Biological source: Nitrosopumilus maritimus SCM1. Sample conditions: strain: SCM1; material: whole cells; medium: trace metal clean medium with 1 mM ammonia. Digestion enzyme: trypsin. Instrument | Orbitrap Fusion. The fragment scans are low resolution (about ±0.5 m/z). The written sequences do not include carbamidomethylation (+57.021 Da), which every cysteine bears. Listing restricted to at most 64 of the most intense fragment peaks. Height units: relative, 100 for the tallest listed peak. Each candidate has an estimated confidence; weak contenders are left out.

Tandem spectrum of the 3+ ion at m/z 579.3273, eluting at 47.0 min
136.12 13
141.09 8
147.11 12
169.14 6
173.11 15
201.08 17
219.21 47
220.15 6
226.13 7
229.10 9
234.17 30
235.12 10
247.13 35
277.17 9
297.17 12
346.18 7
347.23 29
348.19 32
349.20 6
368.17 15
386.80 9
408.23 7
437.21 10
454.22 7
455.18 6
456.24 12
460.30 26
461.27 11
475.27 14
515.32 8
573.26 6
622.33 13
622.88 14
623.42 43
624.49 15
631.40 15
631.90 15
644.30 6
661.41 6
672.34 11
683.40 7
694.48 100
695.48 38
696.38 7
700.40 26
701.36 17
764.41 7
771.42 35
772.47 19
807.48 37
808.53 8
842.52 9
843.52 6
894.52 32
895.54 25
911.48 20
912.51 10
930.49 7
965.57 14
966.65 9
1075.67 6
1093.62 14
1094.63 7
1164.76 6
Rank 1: FVVEPAGAASLAYLISK, probability 99%
Modifications: none
Monoisotopic mass: 1734.9556 Da
Precursor mass error: +2.6 ppm
Share of listed intensity explained: 68%
Backbone bonds with an ion: 15 of 16
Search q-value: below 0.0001
From protein: threonine ammonia-lyase (Nmar_0848, A9A5N3)
Protein positions: 273-289
Precursor neutral mass: 1734.960 Da
Order taken from the database: F1-V2
Identified fragments:
136.12,Y immonium
147.11,y1
219.21,a2
229.10,b2-H2O
234.17,y2
247.13,b2
346.18,b3
347.23,y3
348.19,y6(2+)
456.24,b10-H2O(2+)
460.30,y4
475.27,b4
622.33,y13-H2O(2+)
623.42,y5
624.49,y5 13C
631.40,y13(2+)
672.34,a7
694.48,y6
700.40,b7
771.42,b8
772.47,b8 13C
807.48,y7
808.53,y7 13C
842.52,b9
894.52,y8
911.48,b10-H2O
912.51,b10-H2O 13C
965.57,y9
966.65,y9 13C
1075.67,y11-H2O
1093.62,y11
1094.63,y11 13C
1164.76,y12